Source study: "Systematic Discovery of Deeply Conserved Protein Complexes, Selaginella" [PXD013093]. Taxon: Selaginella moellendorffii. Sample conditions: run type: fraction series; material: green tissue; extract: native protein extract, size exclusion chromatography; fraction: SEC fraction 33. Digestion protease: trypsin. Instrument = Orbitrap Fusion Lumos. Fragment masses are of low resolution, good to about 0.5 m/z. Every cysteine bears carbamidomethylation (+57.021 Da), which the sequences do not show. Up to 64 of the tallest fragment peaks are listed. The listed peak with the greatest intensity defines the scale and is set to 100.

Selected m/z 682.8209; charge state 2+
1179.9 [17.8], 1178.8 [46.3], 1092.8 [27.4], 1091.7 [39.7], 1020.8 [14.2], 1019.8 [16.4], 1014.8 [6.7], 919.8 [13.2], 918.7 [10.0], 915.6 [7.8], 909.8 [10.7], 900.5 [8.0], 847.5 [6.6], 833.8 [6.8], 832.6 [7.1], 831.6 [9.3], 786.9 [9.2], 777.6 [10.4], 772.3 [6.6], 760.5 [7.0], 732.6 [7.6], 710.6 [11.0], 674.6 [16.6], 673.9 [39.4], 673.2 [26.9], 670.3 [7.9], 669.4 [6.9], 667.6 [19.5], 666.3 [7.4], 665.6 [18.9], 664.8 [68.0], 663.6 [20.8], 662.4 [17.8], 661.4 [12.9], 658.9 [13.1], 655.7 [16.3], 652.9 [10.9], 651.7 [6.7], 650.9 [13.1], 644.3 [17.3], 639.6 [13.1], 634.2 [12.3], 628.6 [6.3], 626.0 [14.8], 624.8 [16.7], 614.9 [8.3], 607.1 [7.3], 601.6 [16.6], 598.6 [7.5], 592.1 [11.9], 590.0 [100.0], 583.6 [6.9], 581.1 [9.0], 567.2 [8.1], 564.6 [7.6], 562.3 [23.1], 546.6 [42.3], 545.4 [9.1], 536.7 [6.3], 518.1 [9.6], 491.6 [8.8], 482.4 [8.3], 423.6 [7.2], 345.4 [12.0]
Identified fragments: y5 = 562.3, y6 +V = 661.4, y7 +A = 732.6, y8 +D = 847.5, y10 +PF = 1091.7, y10^2 = 546.6, y11 +S = 1178.8, y11^2 = 590.0, y12^2 +V = 639.6, y5-17 = 545.4, p-18^2 = 673.9, y10 isotope = 1092.8, y11 isotope = 1179.9
Proposed sequence: SVSPFDAVADDNK
Est. probability: 0.99
Modified residues: none; Calculated monoisotopic mass: 1363.6256 Da; Precursor mass error: +1.2 ppm; Share of listed intensity explained: 38%; Backbone bonds with an ion: 7 of 12; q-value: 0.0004; Order not shown by the fragments: P4-F5, A9-K13